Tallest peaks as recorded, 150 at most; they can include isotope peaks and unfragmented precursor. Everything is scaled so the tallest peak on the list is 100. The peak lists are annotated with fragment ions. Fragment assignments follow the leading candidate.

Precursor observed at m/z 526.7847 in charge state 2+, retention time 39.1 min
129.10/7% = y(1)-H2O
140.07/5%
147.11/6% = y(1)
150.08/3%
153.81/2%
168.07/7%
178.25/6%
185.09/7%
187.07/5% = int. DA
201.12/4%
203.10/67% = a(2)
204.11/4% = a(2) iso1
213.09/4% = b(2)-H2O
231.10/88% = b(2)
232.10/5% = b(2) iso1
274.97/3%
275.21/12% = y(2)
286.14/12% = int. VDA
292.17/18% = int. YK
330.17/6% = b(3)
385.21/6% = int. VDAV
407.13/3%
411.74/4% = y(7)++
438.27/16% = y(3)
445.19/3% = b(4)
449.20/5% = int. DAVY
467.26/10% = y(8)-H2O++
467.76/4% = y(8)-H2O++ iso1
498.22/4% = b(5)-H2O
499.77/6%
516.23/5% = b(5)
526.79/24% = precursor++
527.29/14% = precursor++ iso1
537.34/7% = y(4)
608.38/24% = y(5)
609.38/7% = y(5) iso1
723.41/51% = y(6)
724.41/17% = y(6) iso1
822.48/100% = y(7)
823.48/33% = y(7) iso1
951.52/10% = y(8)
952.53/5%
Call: TEVDAVYKK, 0.99
Modified residues: none
Elemental formula: C47H77N11O16
Precursor error: -0.1 ppm
Matched intensity: 92%
Bonds covered: 8 of 8
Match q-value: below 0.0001
Source protein: K Homology domain-containing protein (vgln-1, Q17832)
Protein positions: 544-552
Species: Caenorhabditis elegans
Precursor neutral mass: 1051.555 Da
Residues whose order the peaks leave open: none

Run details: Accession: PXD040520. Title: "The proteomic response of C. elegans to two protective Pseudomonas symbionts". Sample organism: Caenorhabditis elegans. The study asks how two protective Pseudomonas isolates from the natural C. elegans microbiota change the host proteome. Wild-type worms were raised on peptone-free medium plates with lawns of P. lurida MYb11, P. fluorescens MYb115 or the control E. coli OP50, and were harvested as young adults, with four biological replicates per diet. Conditions of this sample: material: whole body; genotype: wild type; treatment: Pseudomonas lurida MYb11; time: 12 h post L4 (young adult); medium: peptone-free medium plates. Proteins were proteolysed with trypsin. Instrument: Orbitrap Fusion Lumos; fragmentation: HCD.